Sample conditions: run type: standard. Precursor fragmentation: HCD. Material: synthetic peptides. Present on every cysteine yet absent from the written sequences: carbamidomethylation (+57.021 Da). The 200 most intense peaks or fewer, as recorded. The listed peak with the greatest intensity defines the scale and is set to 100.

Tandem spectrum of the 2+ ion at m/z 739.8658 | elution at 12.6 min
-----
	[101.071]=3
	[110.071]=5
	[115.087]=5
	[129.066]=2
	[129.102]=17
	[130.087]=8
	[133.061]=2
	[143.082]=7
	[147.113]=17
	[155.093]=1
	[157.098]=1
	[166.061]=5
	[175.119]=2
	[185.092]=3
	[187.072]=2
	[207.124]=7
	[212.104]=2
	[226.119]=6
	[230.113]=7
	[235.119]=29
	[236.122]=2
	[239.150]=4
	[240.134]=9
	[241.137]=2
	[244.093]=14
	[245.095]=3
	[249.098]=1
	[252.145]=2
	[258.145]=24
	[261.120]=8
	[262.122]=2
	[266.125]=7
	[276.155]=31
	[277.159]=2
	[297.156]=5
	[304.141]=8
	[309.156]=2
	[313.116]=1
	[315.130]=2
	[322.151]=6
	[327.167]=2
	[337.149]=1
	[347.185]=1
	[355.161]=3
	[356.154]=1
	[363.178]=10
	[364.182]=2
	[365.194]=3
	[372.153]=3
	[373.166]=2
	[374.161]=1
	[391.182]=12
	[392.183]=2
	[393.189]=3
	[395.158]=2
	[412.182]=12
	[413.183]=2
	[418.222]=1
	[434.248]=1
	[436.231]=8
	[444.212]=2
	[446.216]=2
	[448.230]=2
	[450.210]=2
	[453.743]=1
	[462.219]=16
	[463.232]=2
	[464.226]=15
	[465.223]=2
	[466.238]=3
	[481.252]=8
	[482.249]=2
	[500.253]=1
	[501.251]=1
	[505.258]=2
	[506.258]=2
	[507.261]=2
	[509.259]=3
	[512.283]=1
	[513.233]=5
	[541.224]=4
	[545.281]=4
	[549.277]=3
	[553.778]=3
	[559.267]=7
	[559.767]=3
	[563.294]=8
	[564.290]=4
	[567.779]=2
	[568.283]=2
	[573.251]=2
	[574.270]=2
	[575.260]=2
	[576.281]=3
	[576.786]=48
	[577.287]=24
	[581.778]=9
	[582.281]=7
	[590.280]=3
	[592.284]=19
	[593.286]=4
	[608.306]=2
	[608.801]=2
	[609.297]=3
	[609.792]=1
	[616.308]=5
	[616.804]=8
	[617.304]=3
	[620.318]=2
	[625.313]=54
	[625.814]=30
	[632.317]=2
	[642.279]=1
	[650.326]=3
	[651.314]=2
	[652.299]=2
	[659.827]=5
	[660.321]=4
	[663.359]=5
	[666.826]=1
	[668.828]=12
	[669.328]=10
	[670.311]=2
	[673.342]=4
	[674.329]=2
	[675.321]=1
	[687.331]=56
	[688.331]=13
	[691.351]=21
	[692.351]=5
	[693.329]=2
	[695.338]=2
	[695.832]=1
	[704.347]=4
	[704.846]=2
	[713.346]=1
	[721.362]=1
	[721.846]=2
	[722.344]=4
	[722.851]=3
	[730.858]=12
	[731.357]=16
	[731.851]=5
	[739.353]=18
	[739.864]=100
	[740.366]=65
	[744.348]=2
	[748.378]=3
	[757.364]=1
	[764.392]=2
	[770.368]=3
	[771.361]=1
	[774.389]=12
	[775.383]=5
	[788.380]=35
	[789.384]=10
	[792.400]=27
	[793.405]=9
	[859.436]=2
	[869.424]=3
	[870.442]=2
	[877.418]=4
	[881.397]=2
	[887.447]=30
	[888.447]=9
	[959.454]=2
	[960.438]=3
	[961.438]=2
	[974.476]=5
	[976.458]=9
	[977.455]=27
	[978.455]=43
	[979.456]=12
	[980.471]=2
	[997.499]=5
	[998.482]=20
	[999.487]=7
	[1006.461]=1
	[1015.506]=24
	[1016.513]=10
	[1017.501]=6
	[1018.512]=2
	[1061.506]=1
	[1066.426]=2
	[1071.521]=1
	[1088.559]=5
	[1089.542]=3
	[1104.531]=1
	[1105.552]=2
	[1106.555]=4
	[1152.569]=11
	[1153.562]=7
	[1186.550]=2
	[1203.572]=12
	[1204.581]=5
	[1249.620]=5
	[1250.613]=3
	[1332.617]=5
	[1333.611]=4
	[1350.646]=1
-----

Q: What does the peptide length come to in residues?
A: It has 14 residues.

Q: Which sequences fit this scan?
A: AASPHQVTPQADEK
Confidence: 99%

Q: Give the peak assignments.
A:
- 147.113: y1+
- 276.155: y2+
- 391.182: y3+
- 462.219: y4+
- 590.280: y5+
- 687.331: y6+
- 788.380: y7+
- 887.447: y8+
- 1015.506: y9+
- 1152.569: y10+
- 576.786: y10++
- 1249.620: y11+
- 625.313: y11++
- 668.828: y12++
- 704.347: y13++
- 143.082: b2+
- 230.113: b3+
- 327.167: b4+
- 464.226: b5+
- 592.284: b6+
- 691.351: b7+
- 792.400: b8+
- 509.259: b10++
- 1203.572: b12+
- 1332.617: b13+
- 129.102: y1-H2O+
- 130.087: y1-NH3+
- 258.145: y2-H2O+
- 444.212: y4-H2O+
- 573.251: y5-NH3+
- 670.311: y6-NH3+
- 770.368: y7-H2O+
- 997.499: y9-H2O+
- 998.482: y9-NH3+
- 567.779: y10-H2O++
- 616.308: y11-H2O++
- 616.804: y11-NH3++
- 659.827: y12-H2O++
- 695.338: y13-H2O++
- 212.104: b3-H2O+
- 309.156: b4-H2O+
- 446.216: b5-H2O+
- 574.270: b6-H2O+
- 575.260: b6-NH3+
- 673.342: b7-H2O+
- 674.329: b7-NH3+
- 774.389: b8-H2O+
- 500.253: b10-H2O++
- 1071.521: b11-NH3+
- 1186.550: b12-NH3+
- 115.087: a2+
- 436.231: a5+
- 564.290: a6+
- 663.359: a7+
- 730.858: precursor-H2O++
- 731.357: precursor-NH3++
- 739.864: precursor++
- 157.098: internal-SP-CO
- 185.092: internal-SP
- 187.072: internal-AD
- 207.124: internal-PH-CO
- 226.119: internal-PQ
- 235.119: internal-PH
- 266.125: internal-HQ
- 297.156: internal-PQA
- 304.141: internal-SPH-H2O
- 315.130: internal-QAD
- 322.151: internal-SPH
- 363.178: internal-PHQ
- 365.194: internal-HQV
- 393.189: internal-ASPH
- 412.182: internal-PQAD
- 450.210: internal-SPHQ
- 466.238: internal-HQVT
- 541.224: internal-PQADE
- 563.294: internal-PHQVT
- 101.071: imm. Q
- 110.071: imm. H
- 236.122: internal-PH iso1
- 277.159: y2+ iso1
- 364.182: internal-PHQ iso1
- 392.183: y3+ iso1
- 413.183: internal-PQAD iso1
- 568.283: y10-H2O++ iso1
- 577.287: y10++ iso1
- 593.286: b6+ iso1
- 617.304: y11-NH3++ iso1
- 625.814: y11++ iso1
- 669.328: y12++ iso1
- 688.331: y6+ iso1
- 692.351: b7+ iso1
- 704.846: y13++ iso1
- 740.366: precursor++ iso1
- 789.384: y7+ iso1
- 793.405: b8+ iso1
- 888.447: y8+ iso1
- 999.487: y9-NH3+ iso1
- 1016.513: y9+ iso1
- 1204.581: b12+ iso1
- 1250.613: y11+ iso1
- 1333.611: b13+ iso1
Likely co-fragmented peptide: GADQKPTSADCAVR, charge 2, m/z 738.35; its peaks: b2+ 129.066, y1+ 175.119, b3+ 244.093, b4+ 372.153, y4+ 505.258, y9+ 976.458